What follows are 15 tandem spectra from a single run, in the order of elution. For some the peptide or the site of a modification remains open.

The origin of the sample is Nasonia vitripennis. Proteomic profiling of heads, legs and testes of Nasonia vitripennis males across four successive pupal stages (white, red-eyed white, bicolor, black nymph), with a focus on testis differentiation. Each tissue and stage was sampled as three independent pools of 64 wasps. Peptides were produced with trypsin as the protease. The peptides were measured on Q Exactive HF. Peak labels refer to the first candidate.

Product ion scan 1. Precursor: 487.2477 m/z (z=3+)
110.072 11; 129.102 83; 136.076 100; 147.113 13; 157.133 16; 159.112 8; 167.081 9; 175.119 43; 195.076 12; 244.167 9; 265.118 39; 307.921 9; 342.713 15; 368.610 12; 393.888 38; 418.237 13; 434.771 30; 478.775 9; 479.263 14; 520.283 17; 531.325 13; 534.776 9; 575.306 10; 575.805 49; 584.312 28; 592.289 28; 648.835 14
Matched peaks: immonium H (110.072) | immonium Y (136.076) | y1 (175.119) | a2 (265.118) | y3 (418.237) | y8^2 (520.283) | y4 (531.325) | y9-H2O^2 (575.306) | y9-NH3^2 (575.805) | y9^2 (584.312) | y10^2 (648.835)
Match: YEQHQDKLKDR
Posterior probability: 0.95
Other possibilities: none
Explained intensity: 52%; From protein: WH1 domain-containing protein (100116286, A0A7M7HCE1); Neutral mass: 1458.721 Da; Order not fixed by the main ion series: H4-K7, K9-D10

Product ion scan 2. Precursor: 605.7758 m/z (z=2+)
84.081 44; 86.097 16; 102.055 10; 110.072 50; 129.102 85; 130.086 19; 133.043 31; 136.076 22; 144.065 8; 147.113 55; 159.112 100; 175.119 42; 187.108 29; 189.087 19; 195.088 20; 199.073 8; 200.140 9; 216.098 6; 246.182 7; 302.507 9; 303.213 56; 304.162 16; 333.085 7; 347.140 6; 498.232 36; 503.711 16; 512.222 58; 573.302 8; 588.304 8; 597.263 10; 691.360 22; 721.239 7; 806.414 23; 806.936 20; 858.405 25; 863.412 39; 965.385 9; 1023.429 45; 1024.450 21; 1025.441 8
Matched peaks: immonium K-NH3 (84.081) | immonium H (110.072) | y1-H2O (129.102) | y1-NH3 (130.086) | immonium Y (136.076) | y1 (147.113) | b2-NH3 (199.073) | b2 (216.098) | y2 (246.182) | y8^2 (498.232) | parent-NH3^2 (597.263) | y7 (858.405) | b8 (965.385)
Match: TNHDNYGYVK
Posterior probability: 0.65
Other possibilities: SVC(cam)GDC(cam)LDKR as its M+1 isotope (prob. 0.10)
More than one peptide fits the precursor and some of the fragments.
Neutral mass: 1209.537 Da

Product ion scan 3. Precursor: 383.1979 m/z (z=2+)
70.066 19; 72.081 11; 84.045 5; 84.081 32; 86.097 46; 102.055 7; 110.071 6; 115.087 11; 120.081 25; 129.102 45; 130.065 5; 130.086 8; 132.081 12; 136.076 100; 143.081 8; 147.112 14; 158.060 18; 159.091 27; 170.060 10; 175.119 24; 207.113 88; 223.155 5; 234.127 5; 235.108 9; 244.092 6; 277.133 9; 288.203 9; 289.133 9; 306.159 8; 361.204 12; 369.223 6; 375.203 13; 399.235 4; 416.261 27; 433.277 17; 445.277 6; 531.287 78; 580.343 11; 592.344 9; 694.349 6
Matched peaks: no ion series assigned
Match: none found
Neutral mass: 764.381 Da

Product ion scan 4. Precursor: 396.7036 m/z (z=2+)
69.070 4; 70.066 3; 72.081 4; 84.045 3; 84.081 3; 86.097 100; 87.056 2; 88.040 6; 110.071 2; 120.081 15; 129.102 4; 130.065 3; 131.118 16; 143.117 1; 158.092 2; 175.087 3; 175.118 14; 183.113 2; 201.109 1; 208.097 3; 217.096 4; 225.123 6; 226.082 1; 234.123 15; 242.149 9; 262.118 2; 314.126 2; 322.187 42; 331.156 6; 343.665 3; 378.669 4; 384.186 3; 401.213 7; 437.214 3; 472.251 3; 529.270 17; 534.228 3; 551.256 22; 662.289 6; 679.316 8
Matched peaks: no ion series assigned
Match: no peptide assigned
Neutral mass: 791.393 Da

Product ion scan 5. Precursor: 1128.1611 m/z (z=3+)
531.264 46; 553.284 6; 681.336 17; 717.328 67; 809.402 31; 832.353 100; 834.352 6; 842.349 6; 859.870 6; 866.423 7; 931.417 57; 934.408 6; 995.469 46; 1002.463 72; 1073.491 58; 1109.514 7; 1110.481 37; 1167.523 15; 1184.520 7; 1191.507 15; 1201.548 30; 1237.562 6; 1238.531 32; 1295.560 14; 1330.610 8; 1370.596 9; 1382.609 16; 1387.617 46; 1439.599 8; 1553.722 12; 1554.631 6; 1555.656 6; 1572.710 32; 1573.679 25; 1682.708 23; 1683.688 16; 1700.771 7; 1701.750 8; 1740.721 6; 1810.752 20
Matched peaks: no ion series assigned
Match: no peptide assigned
Neutral mass: 3381.461 Da

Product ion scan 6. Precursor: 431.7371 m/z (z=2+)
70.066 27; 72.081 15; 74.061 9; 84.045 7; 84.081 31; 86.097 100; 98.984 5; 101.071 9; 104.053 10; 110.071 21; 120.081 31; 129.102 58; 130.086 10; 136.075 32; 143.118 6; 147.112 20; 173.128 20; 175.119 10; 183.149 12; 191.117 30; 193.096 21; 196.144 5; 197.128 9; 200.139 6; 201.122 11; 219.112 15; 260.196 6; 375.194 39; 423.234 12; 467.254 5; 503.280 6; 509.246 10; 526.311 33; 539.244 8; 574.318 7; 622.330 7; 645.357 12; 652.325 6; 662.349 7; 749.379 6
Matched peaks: immonium P (70.066) | immonium K-NH3 (84.081) | immonium L/I (86.097) | y1-H2O (129.102) | y1-NH3 (130.086) | immonium Y (136.075) | y1 (147.112) | a2 (183.149) | y6^2 (375.194) | y4 (539.244) | y5 (652.325) | y6 (749.379)
Match: IPIDNYK
Posterior probability: 0.80
Other possibilities: none
Neutral mass: 861.460 Da

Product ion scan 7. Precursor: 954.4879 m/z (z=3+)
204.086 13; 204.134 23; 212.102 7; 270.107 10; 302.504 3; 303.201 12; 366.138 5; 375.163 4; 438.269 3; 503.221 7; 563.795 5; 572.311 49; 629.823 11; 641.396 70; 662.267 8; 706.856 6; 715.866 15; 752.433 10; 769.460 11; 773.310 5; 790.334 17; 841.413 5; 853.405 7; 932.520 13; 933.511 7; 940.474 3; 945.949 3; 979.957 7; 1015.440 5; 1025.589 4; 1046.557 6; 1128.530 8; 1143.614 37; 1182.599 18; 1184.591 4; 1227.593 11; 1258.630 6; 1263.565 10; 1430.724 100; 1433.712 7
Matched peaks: no ion series assigned
Match: not identified
Neutral mass: 2860.442 Da

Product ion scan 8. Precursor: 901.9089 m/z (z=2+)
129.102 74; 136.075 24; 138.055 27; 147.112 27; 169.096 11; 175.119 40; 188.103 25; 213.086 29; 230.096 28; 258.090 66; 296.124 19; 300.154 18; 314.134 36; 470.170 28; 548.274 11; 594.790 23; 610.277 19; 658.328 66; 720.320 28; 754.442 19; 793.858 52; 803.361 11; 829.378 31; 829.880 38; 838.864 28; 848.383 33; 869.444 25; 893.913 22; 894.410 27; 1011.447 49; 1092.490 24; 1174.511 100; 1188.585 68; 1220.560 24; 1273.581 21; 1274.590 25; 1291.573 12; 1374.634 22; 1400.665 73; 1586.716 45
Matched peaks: no ion series assigned
Match: no confident match
Neutral mass: 1801.803 Da

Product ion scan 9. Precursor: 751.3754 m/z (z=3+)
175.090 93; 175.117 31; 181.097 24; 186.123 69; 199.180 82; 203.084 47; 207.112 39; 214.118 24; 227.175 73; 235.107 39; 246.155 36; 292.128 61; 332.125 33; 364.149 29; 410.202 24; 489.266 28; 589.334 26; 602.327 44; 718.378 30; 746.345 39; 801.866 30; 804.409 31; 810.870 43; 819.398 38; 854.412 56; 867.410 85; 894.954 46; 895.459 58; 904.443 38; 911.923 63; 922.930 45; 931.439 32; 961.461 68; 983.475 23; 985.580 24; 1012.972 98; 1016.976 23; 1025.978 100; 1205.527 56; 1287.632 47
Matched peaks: no ion series assigned
Match: unidentified
Neutral mass: 2251.104 Da

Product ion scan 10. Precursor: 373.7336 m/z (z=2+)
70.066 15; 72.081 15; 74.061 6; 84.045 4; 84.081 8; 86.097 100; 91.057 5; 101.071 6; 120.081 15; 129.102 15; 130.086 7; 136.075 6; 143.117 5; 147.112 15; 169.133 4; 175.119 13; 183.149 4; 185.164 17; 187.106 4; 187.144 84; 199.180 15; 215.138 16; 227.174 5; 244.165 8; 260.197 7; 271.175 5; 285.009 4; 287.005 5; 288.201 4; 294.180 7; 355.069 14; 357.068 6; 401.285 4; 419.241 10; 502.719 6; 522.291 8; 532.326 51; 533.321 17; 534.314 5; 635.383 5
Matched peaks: no ion series assigned
Match: unassigned
Neutral mass: 745.453 Da

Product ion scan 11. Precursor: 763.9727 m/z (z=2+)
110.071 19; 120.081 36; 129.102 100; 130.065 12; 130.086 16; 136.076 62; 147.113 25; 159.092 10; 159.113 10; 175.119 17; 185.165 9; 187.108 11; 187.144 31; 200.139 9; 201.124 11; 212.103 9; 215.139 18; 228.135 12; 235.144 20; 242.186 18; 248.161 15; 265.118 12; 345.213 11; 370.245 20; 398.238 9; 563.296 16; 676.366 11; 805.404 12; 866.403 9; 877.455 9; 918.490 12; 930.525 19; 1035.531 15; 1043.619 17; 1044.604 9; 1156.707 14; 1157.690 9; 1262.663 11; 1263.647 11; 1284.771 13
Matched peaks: no ion series assigned
Match: none found
Neutral mass: 1525.931 Da

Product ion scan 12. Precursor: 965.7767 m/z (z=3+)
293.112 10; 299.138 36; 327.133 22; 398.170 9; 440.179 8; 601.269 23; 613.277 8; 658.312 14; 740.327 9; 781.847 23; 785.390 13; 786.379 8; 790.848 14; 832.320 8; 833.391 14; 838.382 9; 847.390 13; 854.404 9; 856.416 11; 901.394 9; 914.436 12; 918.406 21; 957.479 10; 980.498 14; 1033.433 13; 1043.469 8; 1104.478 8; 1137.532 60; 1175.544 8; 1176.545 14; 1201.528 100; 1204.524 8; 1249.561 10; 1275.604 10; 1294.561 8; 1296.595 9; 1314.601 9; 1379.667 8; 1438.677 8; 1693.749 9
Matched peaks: no ion series assigned
Match: no confident match
Neutral mass: 2894.308 Da

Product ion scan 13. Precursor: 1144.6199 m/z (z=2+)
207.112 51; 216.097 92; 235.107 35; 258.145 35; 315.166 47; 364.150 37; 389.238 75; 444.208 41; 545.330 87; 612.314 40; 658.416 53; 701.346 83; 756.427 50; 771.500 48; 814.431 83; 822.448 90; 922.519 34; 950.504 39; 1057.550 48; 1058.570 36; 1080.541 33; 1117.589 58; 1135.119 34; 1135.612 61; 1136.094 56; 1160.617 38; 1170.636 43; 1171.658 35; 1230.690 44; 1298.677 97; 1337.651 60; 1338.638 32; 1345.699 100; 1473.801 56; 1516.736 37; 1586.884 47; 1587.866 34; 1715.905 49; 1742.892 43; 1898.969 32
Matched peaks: no ion series assigned
Match: unassigned
Neutral mass: 2287.225 Da

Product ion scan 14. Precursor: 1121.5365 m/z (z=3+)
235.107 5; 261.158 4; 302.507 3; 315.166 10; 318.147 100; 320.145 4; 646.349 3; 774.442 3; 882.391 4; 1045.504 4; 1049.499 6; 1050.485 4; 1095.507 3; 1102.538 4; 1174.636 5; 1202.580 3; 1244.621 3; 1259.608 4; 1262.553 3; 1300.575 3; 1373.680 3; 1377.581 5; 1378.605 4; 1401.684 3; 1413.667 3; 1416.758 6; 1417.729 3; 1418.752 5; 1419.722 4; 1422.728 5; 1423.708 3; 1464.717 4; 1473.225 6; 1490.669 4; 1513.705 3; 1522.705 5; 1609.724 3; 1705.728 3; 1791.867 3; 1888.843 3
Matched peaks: no ion series assigned
Match: none found
Neutral mass: 3361.588 Da

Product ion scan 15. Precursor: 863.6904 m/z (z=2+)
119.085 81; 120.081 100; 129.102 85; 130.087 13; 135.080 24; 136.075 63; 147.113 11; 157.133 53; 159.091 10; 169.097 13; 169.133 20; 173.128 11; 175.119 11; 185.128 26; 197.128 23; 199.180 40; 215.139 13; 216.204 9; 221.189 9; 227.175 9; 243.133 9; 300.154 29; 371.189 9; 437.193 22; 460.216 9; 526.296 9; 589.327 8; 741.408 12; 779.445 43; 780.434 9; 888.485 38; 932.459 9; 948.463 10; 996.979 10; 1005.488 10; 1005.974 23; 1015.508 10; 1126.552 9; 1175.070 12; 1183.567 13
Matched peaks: no ion series assigned
Match: unidentified
Neutral mass: 1725.366 Da